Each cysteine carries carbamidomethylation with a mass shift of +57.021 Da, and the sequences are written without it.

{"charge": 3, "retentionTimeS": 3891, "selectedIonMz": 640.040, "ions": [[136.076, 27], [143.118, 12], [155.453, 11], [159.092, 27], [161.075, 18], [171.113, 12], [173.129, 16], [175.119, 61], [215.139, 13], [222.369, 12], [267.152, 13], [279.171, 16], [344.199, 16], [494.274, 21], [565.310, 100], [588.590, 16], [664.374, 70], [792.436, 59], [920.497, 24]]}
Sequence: GMGTALKLLLGAGAVAYGVR - 90%
PTMs: none; Matched intensity: 74%; Bond coverage: 6 of 19; Observed mass: 1917.098 Da
Peak assignments: 136.08 Imm-Y, 143.12 LG-CO internal, 161.08 a2+, 171.11 LG internal, 175.12 y1+, 494.27 y4+, 565.31 y5+, 664.37 y6+, 792.44 y8+, 920.50 y10+

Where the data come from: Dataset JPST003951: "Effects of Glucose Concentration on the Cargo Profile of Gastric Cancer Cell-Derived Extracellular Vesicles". Species: Mus musculus. The sample: strain: GAN-KP gastric cancer cells; material: extracellular vesicles from conditioned medium. The peptides come from proteins digested with trypsin. Instrument = Q Exactive.